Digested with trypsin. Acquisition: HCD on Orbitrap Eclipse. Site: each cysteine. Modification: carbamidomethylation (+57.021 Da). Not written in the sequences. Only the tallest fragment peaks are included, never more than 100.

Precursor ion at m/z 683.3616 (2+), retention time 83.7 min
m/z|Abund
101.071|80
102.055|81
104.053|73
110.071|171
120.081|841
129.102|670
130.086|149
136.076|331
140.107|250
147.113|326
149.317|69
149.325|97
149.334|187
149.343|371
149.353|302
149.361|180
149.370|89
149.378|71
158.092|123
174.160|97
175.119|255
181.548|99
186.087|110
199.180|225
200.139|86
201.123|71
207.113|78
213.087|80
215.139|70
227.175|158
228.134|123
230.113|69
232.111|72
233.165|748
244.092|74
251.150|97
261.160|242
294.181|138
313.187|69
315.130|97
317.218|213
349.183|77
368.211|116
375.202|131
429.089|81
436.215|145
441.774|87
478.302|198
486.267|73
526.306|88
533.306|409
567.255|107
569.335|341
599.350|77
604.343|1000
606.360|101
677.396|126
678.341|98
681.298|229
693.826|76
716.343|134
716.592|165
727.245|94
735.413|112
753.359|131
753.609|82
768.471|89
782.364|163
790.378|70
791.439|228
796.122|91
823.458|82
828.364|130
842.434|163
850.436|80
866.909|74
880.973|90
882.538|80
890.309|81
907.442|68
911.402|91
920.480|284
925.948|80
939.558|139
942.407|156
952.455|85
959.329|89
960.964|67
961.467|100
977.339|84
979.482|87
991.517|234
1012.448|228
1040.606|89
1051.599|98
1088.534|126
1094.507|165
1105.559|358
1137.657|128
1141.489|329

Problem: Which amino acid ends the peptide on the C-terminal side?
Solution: It is lysine (K).

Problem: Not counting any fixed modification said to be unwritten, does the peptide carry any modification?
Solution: Yes, the peptide has propionylation on K9.

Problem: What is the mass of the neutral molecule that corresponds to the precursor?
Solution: The calculation (m/z − 1.00728) × 2 returns 1364.709 Da.

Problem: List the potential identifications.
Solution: {"FLNAENAQK(prop)FK": 0.90}

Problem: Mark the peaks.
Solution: y1 = 147.113, y2 = 294.181, y3 = 478.302, y4 = 606.360, y5 = 677.396, y6 = 791.439, y7 = 920.480, y8 = 991.517, y9 = 1105.559, b2 = 261.160, b3 = 375.202, y1-H2O = 129.102, y1-NH3 = 130.086, y9-NH3 = 1088.534, a2 = 233.165, internal NAE = 315.130, imm(Q) = 101.071, imm(E) = 102.055, imm(F) = 120.081

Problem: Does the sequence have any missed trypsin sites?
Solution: No missed cleavages.